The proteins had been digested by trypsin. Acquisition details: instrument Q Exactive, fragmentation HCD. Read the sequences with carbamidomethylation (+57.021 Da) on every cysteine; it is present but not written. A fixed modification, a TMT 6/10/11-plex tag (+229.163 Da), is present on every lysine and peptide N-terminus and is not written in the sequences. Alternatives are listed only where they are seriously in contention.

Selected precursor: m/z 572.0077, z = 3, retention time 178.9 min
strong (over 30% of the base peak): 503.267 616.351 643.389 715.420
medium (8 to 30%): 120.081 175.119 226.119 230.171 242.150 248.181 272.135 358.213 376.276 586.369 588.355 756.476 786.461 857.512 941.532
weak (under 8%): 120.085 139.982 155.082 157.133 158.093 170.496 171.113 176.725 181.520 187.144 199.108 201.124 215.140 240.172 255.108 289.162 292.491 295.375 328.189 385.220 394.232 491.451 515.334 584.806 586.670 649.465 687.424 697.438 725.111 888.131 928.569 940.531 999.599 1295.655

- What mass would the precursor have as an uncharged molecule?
  From (m/z − 1.00728) × 3 we get 1713.001 Da.

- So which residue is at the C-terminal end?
  R, that is, arginine.

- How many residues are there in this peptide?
  The peptide has 15 residues.

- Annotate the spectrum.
  158.093 = y1-NH3; 171.113 = VA internal; 175.119 = y1; 187.144 = TL-CO internal; 215.140 = TL internal; 230.171 = tag ion; 242.150 = VAA internal; 272.135 = y2-NH3; 289.162 = y2; 328.189 = N(+0.98)LV internal; 385.220 = y3-NH3; 503.267 = b3; 515.334 = y4; 586.369 = y5; 588.355 = a4; 616.351 = b4; 643.389 = y6; 687.424 = a5; 715.420 = b5; 756.476 = y7; 786.461 = b6; 857.512 = precursor++; 928.569 = y9; 940.531 = b8-H2O; 999.599 = y10

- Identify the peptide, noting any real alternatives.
  SAN(+0.98)LVAATLGAILNR - highly likely

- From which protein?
  Hexokinase-1 (HK1, P19367), residues 382 to 396.